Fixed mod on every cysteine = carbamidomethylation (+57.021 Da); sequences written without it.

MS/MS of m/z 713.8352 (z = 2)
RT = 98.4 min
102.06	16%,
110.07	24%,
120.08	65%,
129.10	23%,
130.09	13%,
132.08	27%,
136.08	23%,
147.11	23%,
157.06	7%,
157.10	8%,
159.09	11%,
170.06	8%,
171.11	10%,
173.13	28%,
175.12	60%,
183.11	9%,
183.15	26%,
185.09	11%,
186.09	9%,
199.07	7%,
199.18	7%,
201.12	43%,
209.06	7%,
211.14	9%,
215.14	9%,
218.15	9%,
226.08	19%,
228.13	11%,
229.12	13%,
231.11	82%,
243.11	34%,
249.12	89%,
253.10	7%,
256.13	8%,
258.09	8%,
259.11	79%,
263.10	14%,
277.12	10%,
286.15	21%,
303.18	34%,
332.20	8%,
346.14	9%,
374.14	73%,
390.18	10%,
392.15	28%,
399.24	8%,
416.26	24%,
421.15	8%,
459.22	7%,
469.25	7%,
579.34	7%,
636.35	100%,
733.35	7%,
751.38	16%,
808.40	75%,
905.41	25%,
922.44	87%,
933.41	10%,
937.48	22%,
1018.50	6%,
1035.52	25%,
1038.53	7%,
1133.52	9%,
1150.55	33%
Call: EFDLNGDGYIQR 99%
Mass error: +2.4 ppm
Explained intensity: 65%
Bond coverage: 9 of 11
Precursor neutral mass: 1425.656 Da
Peaks accounted for: 102.06 [a1]; 120.08 [F immonium]; 136.08 [Y immonium]; 175.12 [y1]; 201.12 [int(DL-CO)]; 228.13 [int(LN)]; 229.12 [int(DL)]; 249.12 [a2]; 259.11 [b2-H2O]; 263.10 [int(FD)]; 277.12 [b2]; 286.15 [y2-NH3]; 303.18 [y2]; 374.14 [b3-H2O]; 392.15 [b3]; 399.24 [y3-NH3]; 416.26 [y3]; 636.35 [y5]; 751.38 [y6]; 808.40 [y7]; 905.41 [y8-NH3]; 922.44 [y8]; 1018.50 [y9-NH3]; 1035.52 [y9]; 1133.52 [y10-NH3]; 1150.55 [y10]

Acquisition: The study's record names Caenorhabditis elegans and Homo sapiens. Proteins were proteolysed with trypsin. Instrument: Q Exactive HF; fragmentation: HCD.